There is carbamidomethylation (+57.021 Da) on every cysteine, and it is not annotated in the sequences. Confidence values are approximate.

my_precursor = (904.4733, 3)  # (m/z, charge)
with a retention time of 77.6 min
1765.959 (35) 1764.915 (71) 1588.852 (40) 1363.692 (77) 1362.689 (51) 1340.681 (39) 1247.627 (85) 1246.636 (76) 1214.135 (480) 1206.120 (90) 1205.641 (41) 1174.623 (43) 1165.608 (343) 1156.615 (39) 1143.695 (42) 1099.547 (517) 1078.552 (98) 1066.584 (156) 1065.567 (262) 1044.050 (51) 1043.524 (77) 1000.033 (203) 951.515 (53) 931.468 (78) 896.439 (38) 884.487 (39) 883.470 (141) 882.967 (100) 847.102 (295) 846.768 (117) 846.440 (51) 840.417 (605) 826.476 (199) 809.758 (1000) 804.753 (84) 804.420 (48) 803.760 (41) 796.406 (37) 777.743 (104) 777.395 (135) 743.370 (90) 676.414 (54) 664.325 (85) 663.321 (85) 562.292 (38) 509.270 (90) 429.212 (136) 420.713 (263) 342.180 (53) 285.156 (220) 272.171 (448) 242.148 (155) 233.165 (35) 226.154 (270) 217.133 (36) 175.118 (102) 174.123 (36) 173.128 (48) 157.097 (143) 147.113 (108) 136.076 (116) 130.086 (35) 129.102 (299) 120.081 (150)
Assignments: 175.118: y1; 272.171: y2; 743.370: y7; 840.417: y8; 420.713: y8++; 1065.567: y10; 1340.681: y13; 882.967: y17++; 951.515: y18++; 1000.033: y19++; 1165.608: y22++; 1214.135: y23++; 809.758: y23+++; 157.097: b1; 285.156: b2; 1156.615: y22-H2O++; 129.102: a1; 226.154: internal-PK; 342.180: internal-PPF; 429.212: internal-PPFS; 663.321: internal-PPFSPH; 120.081: F immonium; 883.470: y17++ iso1
Proposed sequence: [Carbamyl]-LQPPFSPHPTLLSSTPKPPGTSEPR, near certain, 99%
Mass error: -3.6 ppm | Matched intensity: 60% | Organism: Homo sapiens

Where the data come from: The material is from Homo sapiens. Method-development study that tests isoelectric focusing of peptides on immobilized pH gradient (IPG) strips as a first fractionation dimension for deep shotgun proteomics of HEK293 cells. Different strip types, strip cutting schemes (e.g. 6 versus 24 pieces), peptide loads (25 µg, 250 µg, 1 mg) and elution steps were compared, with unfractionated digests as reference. Conditions of this sample: run type: fraction series; strain: HEK293; material: cells; dose: 1 mg peptide; fraction: 06. Digestion enzyme: trypsin. Method used for fragmentation: HCD.